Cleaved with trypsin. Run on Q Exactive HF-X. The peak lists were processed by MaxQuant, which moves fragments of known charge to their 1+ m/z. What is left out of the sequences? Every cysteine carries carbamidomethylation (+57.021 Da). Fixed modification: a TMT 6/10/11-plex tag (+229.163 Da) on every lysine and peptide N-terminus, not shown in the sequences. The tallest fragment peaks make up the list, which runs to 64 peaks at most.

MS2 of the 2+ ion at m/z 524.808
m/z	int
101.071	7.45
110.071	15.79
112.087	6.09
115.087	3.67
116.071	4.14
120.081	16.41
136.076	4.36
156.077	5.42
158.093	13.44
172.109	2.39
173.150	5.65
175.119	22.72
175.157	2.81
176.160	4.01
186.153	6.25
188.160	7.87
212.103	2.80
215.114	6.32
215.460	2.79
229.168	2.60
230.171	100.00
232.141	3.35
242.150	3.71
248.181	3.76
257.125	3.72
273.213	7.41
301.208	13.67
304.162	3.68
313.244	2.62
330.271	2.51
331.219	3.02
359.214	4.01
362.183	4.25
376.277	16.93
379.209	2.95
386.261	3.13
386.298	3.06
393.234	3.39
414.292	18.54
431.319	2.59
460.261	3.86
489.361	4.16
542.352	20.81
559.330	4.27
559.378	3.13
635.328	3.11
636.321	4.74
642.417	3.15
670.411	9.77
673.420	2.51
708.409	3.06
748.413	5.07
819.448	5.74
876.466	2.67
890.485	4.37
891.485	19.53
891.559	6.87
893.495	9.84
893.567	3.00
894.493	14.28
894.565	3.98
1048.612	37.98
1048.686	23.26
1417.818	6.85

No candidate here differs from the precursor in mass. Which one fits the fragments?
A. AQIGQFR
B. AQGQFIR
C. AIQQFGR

Choice C, AIQQFGR. Count the b and y ions that match: 4 for A, 3 for B and 9 for C.

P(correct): 99%
Explained peaks: 175.119 -> y(1)+ | 232.141 -> y(2)+ | 379.209 -> y(3)+ | 635.328 -> y(5)+ | 748.413 -> y(6)+ | 301.208 -> b(1)+ | 414.292 -> b(2)+ | 542.352 -> b(3)+ | 670.411 -> b(4)+ | 158.093 -> y(1)-NH3+ | 215.114 -> y(2)-NH3+ | 362.183 -> y(3)-NH3+ | 273.213 -> a(1)+ | 386.298 -> a(2)+ | 642.417 -> a(4)+ | 1048.612 -> precursor+ | 101.071 -> Q immonium | 112.087 -> R-NH3 immonium | 120.081 -> F immonium | 230.171 -> intact tag